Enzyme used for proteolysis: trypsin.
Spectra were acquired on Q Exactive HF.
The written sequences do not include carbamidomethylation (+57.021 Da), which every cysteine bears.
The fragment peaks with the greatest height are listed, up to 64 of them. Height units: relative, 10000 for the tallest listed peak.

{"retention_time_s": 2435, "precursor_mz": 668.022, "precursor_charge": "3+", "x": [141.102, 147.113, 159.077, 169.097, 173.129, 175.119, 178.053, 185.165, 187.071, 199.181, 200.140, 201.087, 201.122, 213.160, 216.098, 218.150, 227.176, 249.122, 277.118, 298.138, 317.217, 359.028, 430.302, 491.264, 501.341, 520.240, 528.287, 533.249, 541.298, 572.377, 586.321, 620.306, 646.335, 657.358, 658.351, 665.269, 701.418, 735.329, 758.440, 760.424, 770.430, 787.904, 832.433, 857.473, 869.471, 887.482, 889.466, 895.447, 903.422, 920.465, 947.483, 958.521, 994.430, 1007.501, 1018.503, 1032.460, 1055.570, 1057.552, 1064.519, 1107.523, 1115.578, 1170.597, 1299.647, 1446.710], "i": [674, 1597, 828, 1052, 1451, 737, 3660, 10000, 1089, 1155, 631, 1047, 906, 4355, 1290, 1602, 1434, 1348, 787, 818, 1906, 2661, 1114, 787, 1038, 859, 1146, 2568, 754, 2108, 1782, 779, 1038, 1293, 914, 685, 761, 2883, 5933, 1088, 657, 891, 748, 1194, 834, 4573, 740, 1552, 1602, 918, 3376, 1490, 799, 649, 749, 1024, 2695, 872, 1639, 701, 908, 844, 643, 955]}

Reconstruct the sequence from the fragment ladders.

Neutral mass 2001.044 Da (precursor m/z 668.022, 3+).

For the y series, read from the C-terminus and start from water plus a proton (19.018):
y1 147.113: +128.095 = K
y2 218.150: +71.037 = A
y3 317.217: +99.067 = V
y4 430.302: +113.085 = L/I
y5 501.341: +71.039 = A
y6 572.377: +71.036 = A
y7 701.418: +129.041 = E
y8 758.440: +57.022 = G
y9 887.482: +129.042 = E
y10 958.521: +71.039 = A
y11 1055.570: +97.049 = P
y12 1170.597: +115.027 = D
y13 1299.647: +129.050 = E
y14 1446.710: +147.063 = F
Remainder from the last y ion to MH+: 555.34 = an unread stretch

b ladder from the N-terminus, baseline proton = 1.007:
b2 213.160: +212.153 = a gap (could be L/I + V, in either order)
b? 947.483: +734.323 = an unread stretch
b? 1115.578: +168.095 = a gap (could be A + P, in either order)

The complement of y 1446.710 lies 343.19 from b 213.160: an unread stretch

These steps get as far as (212.153 Da)(343.19 Da)FEDPAEGEAALVAK, leaving the gaps open. L = Leu or Ile.

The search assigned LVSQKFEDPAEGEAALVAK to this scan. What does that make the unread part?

LV weighs 212.152, for the gap of 212.153.
SQK weighs 343.186, for the gap of 343.19.
Whole peptide: calculated 2001.042 Da, measured 2001.044.

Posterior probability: 0.99
Peak assignments: y1+ 147.113, y2+ 218.150, y3+ 317.217, y4+ 430.302, y5+ 501.341, y6+ 572.377, y7+ 701.418, y8+ 758.440, y9+ 887.482, y10+ 958.521, y11+ 1055.570, y11++ 528.287, y12+ 1170.597, y13+ 1299.647, y14+ 1446.710, y15++ 787.904, y17++ 895.447, b2+ 213.160, b8+ 947.483, b10+ 1115.578, y2-H2O+ 200.140, y2-NH3+ 201.122, y9-H2O+ 869.471, a2+ 185.165, internal PA-CO 141.102, internal EG-CO 159.077, internal PA 169.097, internal EG 187.071, internal AE 201.087, internal SQ 216.098, internal FE-CO 249.122, internal FE 277.118, internal PAE 298.138, internal SQKF 491.264, internal KFED 520.240